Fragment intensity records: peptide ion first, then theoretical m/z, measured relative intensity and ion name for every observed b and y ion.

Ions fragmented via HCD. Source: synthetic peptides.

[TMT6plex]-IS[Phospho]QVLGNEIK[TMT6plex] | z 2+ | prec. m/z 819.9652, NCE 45
343.254	54	b1
376.276	100	y1
489.360	49	y2
510.253	2	b2
618.402	11	y3
732.445	11	y4
737.380	4	b4
789.467	28	y5
902.551	18	y6
1001.619	5	y7
1129.678	2	y8

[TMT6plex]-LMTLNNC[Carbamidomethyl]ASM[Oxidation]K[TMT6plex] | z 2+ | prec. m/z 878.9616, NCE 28
343.254	100	b1
376.276	53	y1
474.295	79	b2
523.311	10	y2
575.342	64	b3
610.343	22	y3
681.380	14	y4
688.427	51	b4
802.469	51	b5
841.411	16	y5
916.512	28	b6
955.454	19	y6
1069.497	26	y7
1076.543	17	b7
1147.580	16	b8
1182.581	11	y8
1283.629	20	y9
1381.648	8	b10
1414.669	25	y10

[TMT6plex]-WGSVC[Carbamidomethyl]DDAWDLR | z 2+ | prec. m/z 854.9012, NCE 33
175.119	22	y1
288.203	100	y2
416.250	16	b1
473.271	5	b2
560.303	8	b3
659.371	11	b4
660.346	34	y5
775.373	17	y6
819.402	5	b5
934.429	16	b6
1049.456	32	b7
1050.431	9	y8
1120.493	14	b8
1149.499	2	y9
1293.553	15	y11
1421.599	26	b10
1534.683	2	b11

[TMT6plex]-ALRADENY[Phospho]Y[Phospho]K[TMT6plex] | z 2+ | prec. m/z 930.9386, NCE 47
301.207	100	b1
376.276	31	y1
378.732	7	b5++
414.291	42	b2
570.393	28	b3
619.305	5	y2
641.430	17	b4
756.457	59	b5
885.499	8	b6
999.542	7	b7

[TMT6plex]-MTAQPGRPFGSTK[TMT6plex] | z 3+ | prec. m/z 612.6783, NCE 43
361.211	51	b1
376.276	39	y1
433.253	6	y6++
462.258	51	b2
477.323	20	y2
486.268	23	b7++
533.295	68	b3
539.814	1	y8++
564.355	16	y3
588.340	16	y9++
621.377	51	y4
652.370	4	y10++
661.354	100	b4
680.356	3	b11++
687.888	7	y11++
730.880	1	b12++
738.412	14	y12++
758.407	3	b5
768.445	24	y5
815.428	13	b6
865.498	66	y6
1175.673	8	y9

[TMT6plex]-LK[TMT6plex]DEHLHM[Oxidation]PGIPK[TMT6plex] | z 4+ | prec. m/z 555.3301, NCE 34
237.168	14	y2++
361.218	3	b5+++
370.747	4	y5++
376.276	10	y1
408.273	11	b3++
444.265	4	y6++
444.599	26	b7+++
472.794	6	b4++
473.328	100	y2
493.611	32	b8+++
512.794	1	y7++
525.962	2	b9+++
541.324	39	b5++
544.969	26	b10+++
582.664	5	b11+++
586.413	4	y3
597.866	36	b6++
643.434	4	y4
666.395	20	b7++
739.913	7	b8++
740.487	20	y5
816.950	1	b10++
1081.641	1	b5

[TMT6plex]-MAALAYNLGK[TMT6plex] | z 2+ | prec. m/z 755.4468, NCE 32
361.211	70	b1
376.276	33	y1
432.248	67	b2
433.297	65	y2
503.285	100	b3
546.381	34	y3
616.369	87	b4
660.424	53	y4
687.406	82	b5
823.488	68	y5
850.469	34	b6
894.525	70	y6
964.512	34	b7
1007.609	37	y7
1077.596	21	b8
1078.646	39	y8
1134.618	9	b9
1149.683	38	y9